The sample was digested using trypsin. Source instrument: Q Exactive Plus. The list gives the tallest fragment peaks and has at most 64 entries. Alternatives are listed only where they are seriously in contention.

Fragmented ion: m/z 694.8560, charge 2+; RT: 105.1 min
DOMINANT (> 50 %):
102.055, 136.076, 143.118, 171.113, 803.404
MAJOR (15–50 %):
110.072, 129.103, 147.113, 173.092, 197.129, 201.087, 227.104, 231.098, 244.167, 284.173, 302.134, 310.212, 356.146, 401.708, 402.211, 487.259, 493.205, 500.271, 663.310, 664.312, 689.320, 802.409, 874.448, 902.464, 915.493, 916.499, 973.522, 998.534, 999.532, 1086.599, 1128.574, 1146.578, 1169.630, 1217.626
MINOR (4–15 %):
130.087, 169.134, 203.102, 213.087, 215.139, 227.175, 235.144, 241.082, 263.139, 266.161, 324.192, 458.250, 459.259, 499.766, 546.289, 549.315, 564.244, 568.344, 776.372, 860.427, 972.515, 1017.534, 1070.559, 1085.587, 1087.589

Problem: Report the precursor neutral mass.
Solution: 1387.697 Da, which is the difference m/z − 1.00728 multiplied by 2.

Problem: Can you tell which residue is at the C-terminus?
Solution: Lysine [K].

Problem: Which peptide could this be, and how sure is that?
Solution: [-17.0265]-QLVYVEQAGSSPK - 0.99

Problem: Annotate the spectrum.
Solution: 102.055: imm E; 129.103: y1-18; 130.087: y1-17; 136.076: imm Y; 147.113: y1; 197.129: a2; 244.167: y2; 324.192: b3; 459.259: a4; 487.259: b4; 546.289: y6; 803.404: y8; 902.464: y9; 1146.578: y11-18

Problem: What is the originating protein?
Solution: Rho GTPase-activating protein 39 (Arhgap39, P59281), residues 393 to 405.

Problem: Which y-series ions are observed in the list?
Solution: y1, y2, y6, y8 and y9.